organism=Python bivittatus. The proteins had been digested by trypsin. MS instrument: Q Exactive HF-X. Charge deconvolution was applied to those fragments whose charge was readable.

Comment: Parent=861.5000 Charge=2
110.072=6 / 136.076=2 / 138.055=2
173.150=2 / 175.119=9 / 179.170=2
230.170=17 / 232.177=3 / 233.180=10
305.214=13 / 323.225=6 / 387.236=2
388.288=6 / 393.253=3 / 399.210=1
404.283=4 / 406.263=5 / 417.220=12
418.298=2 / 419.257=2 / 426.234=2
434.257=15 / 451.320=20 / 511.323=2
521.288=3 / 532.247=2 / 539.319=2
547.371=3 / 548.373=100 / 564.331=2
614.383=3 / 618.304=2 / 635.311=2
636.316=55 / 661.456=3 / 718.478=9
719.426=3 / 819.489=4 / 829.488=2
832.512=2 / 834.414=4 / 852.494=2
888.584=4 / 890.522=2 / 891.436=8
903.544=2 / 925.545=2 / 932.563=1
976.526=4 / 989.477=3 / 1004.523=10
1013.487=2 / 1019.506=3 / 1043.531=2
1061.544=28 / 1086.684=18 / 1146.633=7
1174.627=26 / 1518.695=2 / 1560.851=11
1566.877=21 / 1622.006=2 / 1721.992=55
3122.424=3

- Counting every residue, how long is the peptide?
  It has 11 residues.

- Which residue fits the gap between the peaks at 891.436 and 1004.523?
  Gap: 113.087 | Match: leucine or isoleucine (L/I) | Residue mass: 113.084

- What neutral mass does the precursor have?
  The calculation (m/z − 1.00728) × 2 returns 1720.985 Da.

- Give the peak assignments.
  451.320 y(1) | 548.373 y(2) | 661.456 y(3) | 718.478 y(4) | 888.584 y(6) | 1086.684 y(8) | 434.257 b(1) | 521.288 b(2) | 636.316 b(3) | 834.414 b(5) | 891.436 b(6) | 1004.523 b(7) | 1061.544 b(8) | 1174.627 b(9) | 618.304 b(3)-H2O | 1043.531 b(8)-H2O | 406.263 a(1) | 976.526 a(7) | 1146.633 a(9) | 852.494 parent-H2O^2 | 1721.992 parent | 426.234 internal PTGLG | 539.319 internal PTGLGI | 305.214 intact tag

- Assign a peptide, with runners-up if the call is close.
  [TMTpro]-ESDPTGLGIPK[TMTpro]
Estimated probability: 0.99

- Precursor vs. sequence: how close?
  Referenced to the computed m/z of 861.5001, the error is -0.1 ppm.